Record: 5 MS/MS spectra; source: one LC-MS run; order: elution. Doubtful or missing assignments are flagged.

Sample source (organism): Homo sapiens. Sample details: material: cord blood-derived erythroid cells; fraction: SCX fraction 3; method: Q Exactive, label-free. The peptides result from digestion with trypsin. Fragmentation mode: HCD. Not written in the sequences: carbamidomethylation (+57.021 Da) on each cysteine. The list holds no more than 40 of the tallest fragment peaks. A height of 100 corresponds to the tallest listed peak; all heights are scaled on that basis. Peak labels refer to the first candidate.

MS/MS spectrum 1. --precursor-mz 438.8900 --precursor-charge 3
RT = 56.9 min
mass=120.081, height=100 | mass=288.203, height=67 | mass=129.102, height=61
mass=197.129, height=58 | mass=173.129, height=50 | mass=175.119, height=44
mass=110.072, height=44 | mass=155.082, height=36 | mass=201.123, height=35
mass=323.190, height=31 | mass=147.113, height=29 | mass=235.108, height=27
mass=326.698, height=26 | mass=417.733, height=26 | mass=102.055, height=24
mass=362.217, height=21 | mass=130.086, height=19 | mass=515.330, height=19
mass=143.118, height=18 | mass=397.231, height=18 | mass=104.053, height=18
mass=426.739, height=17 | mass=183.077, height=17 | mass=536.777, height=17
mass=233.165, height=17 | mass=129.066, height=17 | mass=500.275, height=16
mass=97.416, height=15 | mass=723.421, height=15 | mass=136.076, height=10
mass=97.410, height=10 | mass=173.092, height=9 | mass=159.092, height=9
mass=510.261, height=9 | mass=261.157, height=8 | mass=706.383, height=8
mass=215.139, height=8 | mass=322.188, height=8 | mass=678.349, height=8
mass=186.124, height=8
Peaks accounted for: {"175.119": "y1+ +R", "288.203": "y2+ +L", "515.330": "y4+ +NI", "326.698": "y5++ +H", "723.421": "y6+ +A", "362.217": "y6++", "426.739": "y7++ +E", "500.275": "y8++ +F", "417.733": "y7-H2O++", "183.077": "b2-NH3+", "102.055": "E immonium", "110.072": "H immonium", "120.081": "F immonium"}
Likeliest peptide: QADFEAHNILR via the M+1 peak, probability 0.85
Observed mass: 1313.648 Da (M+1 peak) | Order not shown by the fragments: Q1-D3, N8-I9

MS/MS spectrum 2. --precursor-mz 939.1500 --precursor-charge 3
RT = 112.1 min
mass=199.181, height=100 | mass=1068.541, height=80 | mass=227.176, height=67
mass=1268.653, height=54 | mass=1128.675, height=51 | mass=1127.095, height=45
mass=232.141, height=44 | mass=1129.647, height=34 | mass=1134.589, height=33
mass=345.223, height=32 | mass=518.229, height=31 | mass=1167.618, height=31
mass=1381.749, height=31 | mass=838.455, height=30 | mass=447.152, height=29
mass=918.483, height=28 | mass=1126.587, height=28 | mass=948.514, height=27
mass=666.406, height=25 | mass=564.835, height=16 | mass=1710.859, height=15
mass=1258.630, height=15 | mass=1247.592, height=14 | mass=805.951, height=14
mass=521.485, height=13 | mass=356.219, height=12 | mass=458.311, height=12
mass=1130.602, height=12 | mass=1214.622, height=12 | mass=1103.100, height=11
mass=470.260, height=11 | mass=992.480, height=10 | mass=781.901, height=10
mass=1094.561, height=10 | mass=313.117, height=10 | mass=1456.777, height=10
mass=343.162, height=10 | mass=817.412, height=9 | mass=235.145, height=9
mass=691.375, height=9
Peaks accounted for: {"232.141": "y2+ +GR", "345.223": "y3+ +I", "458.311": "y4+ +I", "666.406": "y6+ +AH", "838.455": "y8+ +GD", "1068.541": "y10+ +ET", "1167.618": "y11+ +V", "1268.653": "y12+ +T", "1381.749": "y13+ +L", "691.375": "y13++", "1710.859": "y16+ +NSQ", "227.176": "b2+ +LL", "356.219": "b3+ +E", "470.260": "b4+ +N", "199.181": "a2+"}
Likeliest peptide: LLENSSFEAINSQLTVETGDAHIIGR via the M+1 peak, probability 0.90
Observed mass: 2814.428 Da (M+1 peak) | Order not shown by the fragments: S5-I10, N11-Q13, E17-T18, G19-D20, A21-H22, G25-R26

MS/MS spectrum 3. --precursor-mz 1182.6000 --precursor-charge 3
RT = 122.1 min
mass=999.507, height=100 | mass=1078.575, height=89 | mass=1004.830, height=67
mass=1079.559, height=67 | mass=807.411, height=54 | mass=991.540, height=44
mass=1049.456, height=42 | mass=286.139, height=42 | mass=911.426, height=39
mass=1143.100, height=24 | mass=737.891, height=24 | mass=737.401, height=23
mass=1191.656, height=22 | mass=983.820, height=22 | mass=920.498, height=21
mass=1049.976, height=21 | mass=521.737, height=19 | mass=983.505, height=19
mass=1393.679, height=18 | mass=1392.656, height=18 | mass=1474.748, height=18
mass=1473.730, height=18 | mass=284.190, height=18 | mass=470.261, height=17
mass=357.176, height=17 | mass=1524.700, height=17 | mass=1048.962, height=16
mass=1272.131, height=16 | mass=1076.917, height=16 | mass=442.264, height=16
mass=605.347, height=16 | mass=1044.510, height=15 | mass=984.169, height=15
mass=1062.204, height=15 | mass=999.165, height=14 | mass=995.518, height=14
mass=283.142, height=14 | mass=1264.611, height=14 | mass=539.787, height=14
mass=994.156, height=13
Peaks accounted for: {"605.347": "y5+", "807.411": "y7+ +SD", "920.498": "y8+ +L", "991.540": "y9+ +A", "1078.575": "y10+ +S", "539.787": "y10++", "1191.656": "y11+ +L", "737.401": "y14++ +PNA", "283.142": "internal PNA", "286.139": "internal VAD"}
Likeliest peptide: [Acetyl]-GHGKKVADALTNAVAHVDDMPNALSALSDLHAHK, probability 0.60
Observed mass: 3544.778 Da

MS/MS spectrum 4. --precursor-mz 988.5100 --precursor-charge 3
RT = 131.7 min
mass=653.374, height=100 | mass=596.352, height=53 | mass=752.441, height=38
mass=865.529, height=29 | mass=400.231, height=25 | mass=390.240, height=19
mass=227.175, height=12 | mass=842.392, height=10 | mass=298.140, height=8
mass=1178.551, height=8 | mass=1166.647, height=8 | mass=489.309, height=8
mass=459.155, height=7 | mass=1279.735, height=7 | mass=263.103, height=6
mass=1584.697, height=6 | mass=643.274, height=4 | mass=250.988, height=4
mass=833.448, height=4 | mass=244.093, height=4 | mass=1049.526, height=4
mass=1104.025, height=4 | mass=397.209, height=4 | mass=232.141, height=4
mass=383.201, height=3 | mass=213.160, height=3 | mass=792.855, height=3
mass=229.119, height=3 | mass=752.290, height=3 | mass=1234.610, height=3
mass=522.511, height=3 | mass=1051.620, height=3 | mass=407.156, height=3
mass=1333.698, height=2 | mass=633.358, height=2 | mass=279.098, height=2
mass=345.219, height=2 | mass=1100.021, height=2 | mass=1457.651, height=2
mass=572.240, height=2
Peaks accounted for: {"232.141": "y2+ +GR", "400.231": "y4+ +PA", "596.352": "y6+ +PV", "653.374": "y7+ +G", "752.441": "y8+ +V", "865.529": "y9+ +L", "1051.620": "y11+ +SV", "1166.647": "y12+ +D", "1279.735": "y13+ +L", "227.175": "b2+ +II", "390.240": "b3+ +Y", "489.309": "b4+ +V", "633.358": "b6+ +GS", "833.448": "b8+ +AE", "1049.526": "b10+ +SE", "1178.551": "b11+ +E", "1584.697": "b14+ +YDQ", "383.201": "y4-NH3+", "213.160": "internal VL", "229.119": "internal LD", "244.093": "internal DQ", "279.098": "internal YD", "407.156": "internal YDQ"}
Likeliest peptide: IIYVGSAESEEYDQVLDSVLVGPVPAGR via the M+1 peak, probability 0.90
Observed mass: 2962.508 Da (M+1 peak) | Order not shown by the fragments: G5-S6, A7-E8, S9-E10, Y12-Q14, S18-V19, P23-V24, P25-A26, G27-R28

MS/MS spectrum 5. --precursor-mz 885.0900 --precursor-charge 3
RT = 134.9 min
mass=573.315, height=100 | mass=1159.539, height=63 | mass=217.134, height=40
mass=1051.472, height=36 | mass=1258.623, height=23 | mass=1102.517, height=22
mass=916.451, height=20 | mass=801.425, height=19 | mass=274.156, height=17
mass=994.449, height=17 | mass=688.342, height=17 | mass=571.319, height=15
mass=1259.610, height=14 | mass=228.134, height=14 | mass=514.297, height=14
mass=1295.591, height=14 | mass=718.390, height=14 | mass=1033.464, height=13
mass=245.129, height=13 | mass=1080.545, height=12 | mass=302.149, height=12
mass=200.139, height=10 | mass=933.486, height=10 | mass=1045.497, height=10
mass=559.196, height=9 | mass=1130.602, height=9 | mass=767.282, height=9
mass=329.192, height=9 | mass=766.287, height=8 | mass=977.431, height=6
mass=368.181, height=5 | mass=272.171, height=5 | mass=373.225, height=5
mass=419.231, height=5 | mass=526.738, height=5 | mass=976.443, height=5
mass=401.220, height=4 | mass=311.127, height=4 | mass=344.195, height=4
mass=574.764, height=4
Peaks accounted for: {"272.171": "y2+ +PR", "329.192": "y3+ +G", "573.315": "y5+ +PF", "688.342": "y6+ +D", "801.425": "y7+ +L", "401.220": "y7++", "916.451": "y8+ +D", "1045.497": "y9+ +E", "1102.517": "y10+ +G", "1159.539": "y11+ +G", "994.449": "b8+", "1051.472": "b9+ +G", "1295.591": "b11+ +PF", "767.282": "b6-NH3+", "976.443": "b8-H2O+", "1033.464": "b9-H2O+", "217.134": "internal PF-CO", "245.129": "internal PF", "302.149": "internal GPF", "344.195": "internal PFV", "559.196": "internal PWCD"}
Likeliest peptide: QPPWCDPLGPFVVGGEDLDPFGPR via the M+1 peak, probability 0.90
Observed mass: 2652.248 Da (M+1 peak) | Order not shown by the fragments: Q1-L8, P10-F11, P20-F21, P23-R24